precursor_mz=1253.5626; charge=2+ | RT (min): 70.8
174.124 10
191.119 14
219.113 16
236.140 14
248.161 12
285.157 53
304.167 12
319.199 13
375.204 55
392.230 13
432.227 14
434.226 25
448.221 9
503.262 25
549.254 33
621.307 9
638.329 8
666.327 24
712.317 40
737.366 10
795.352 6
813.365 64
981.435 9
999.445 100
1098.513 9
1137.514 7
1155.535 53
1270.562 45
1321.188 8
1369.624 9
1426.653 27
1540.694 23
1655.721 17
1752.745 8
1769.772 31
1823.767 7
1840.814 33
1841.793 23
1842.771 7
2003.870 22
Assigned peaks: 248.161 = y2 | 319.199 = y3 | 434.226 = y4 | 549.254 = y5 | 712.317 = y6 | 813.365 = y7 | 999.445 = y8 | 1098.513 = y9 | 1155.535 = y10 | 1270.562 = y11 | 1369.624 = y12 | 1426.653 = y13 | 1540.694 = y14 | 1655.721 = y15 | 1769.772 = y16 | 1840.814 = y17 | 2003.870 = y18 | 219.113 = b2 | 375.204 = b3 | 503.262 = b4 | 666.327 = b5 | 737.366 = b6 | 795.352 = y7-H2O | 981.435 = y8-H2O | 1752.745 = y16-NH3 | 1823.767 = y17-NH3 | 191.119 = a2 | 638.329 = a5 | 285.157 = int(K(fo)Q) | 304.167 = int(FK(fo)) | 432.227 = int(FK(fo)Q) | 448.221 = int(K(fo)QY)
Possible sequences:
* AFK(fo)QYANDNGVDGVWTYDDATK (confidence 90%)
Elemental formula: C111H156N28O39
Error: +0.9 ppm
Explained intensity: 90%
Protein match: Immunoglobulin G-binding protein G (spg, P06654)
Protein positions: 325-346
Species: Streptococcus sp.
Observed mass: 2505.111 Da
Order not fixed by the main ion series: A1-F2, T21-K22

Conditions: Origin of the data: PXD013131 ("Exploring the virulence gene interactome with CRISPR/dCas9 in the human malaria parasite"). organism=Plasmodium falciparum 3D7. Sample details: strain: 3D7. Digested with trypsin. Which instrument and fragmentation? Q Exactive HF-X and HCD.